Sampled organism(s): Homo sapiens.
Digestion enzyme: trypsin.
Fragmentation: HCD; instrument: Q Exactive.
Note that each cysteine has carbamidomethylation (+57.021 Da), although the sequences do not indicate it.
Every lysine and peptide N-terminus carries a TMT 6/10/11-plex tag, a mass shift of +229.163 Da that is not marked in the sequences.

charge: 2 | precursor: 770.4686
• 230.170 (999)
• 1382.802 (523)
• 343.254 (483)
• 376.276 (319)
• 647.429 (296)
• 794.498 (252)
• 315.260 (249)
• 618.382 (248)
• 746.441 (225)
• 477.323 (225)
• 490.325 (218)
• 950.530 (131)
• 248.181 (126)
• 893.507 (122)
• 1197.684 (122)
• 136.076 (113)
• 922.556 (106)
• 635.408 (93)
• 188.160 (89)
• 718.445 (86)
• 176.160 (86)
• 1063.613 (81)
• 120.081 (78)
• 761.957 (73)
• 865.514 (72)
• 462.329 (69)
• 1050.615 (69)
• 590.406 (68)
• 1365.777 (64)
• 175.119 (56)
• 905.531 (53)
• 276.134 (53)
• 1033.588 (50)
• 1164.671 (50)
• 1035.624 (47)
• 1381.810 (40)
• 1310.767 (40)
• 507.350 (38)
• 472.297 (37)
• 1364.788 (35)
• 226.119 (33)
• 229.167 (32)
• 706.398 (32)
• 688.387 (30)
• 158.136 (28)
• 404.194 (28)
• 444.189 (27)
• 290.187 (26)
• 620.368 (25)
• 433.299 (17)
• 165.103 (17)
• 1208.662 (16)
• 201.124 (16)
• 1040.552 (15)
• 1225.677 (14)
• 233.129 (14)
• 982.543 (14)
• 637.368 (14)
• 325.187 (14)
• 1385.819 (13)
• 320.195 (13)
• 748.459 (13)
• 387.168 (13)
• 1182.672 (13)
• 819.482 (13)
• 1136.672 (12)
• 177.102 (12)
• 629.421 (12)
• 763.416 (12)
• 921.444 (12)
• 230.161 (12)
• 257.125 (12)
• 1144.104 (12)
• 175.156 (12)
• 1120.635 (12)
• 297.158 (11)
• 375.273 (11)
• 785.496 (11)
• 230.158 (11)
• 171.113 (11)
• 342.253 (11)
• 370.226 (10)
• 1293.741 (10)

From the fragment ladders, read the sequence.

Since the precursor at m/z 770.4686 has charge 2+, its neutral mass is 1538.923 Da.

The y ladder begins at 19.018 (water plus a proton) and is read from the C-terminus:
y1 376.276: +357.258 = K(+229.16)
y2 477.323: +101.047 = T
y3 590.406: +113.083 = L/I
y4 647.429: +57.023 = G
y5 794.498: +147.069 = F
y6 922.556: +128.058 = Q
y7 1050.615: +128.059 = Q
y8 1197.684: +147.069 = F
MH+ exceeds the last y ion by 342.25, corresponding to L/I with the terminal +229.16

b series, N-terminal residue first, counted from a proton (1.007):
b1 343.254: +342.247 = L/I with the terminal +229.16
b2 490.325: +147.071 = F
b3 618.382: +128.057 = Q
b4 746.441: +128.059 = Q
b5 893.507: +147.066 = F
b6 950.530: +57.023 = G
b7 1063.613: +113.083 = L/I
b8 1164.671: +101.058 = T
Mass difference, last b ion to MH+ minus H2O: 357.25 = K(+229.16)

Result: LFQQFGLTK, 1538.923 Da (calculated). The mass differences alone cannot distinguish L from I.

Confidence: 0.99
Peak labels: 120.081 immonium F; 171.113 int GL; 230.170 tag ion; 257.125 int QQ; 276.134 int FQ; 315.260 a1; 343.254 b1; 376.276 y1; 404.194 int FQQ; 462.329 a2; 477.323 y2; 490.325 b2; 590.406 y3; 618.382 b3; 629.421 y4-H2O; 647.429 y4; 718.445 a4; 746.441 b4; 761.957 parent-NH3^2; 794.498 y5; 865.514 a5; 893.507 b5; 905.531 y6-NH3; 922.556 y6; 950.530 b6; 1033.588 y7-NH3; 1035.624 a7; 1050.615 y7; 1063.613 b7; 1136.672 a8; 1164.671 b8; 1197.684 y8